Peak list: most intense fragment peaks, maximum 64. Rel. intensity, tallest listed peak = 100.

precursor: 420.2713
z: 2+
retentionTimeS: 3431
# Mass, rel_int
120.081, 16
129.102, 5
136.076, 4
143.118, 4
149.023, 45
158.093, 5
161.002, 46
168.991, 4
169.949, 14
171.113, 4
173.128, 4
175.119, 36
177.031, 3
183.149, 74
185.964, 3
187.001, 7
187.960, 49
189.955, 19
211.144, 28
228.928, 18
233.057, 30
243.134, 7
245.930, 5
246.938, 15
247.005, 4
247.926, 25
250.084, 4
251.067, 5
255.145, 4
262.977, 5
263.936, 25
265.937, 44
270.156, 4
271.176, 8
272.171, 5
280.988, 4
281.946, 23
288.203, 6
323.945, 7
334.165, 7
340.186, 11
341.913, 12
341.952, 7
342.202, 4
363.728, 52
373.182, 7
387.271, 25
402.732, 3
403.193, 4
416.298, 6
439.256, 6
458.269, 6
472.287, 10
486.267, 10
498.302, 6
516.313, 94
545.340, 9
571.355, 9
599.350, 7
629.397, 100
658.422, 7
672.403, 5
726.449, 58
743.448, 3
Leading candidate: IPLEVLR
Conf.: high
Also possible: nothing close
Monoisotopic mass: 838.5276 Da; Error: +0.5 ppm; Explained intensity: 48%; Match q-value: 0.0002; Precursor neutral mass: 838.528 Da; Residues the ladder does not order: none
Labelled peaks: y1-17 at 158.09; y1 at 175.12; a2 at 183.15; b2 at 211.14; int. LE at 243.13; y2-17 at 271.18; y2 at 288.20; int. PLE at 340.19; int. LEV at 342.20; y6^2 at 363.73; y3 at 387.27; int. PLEV at 439.26; y4-18 at 498.30; y4 at 516.31; y5 at 629.40; y6 at 726.45

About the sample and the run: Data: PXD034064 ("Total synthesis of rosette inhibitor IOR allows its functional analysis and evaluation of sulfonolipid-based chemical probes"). For digestion, trypsin was used.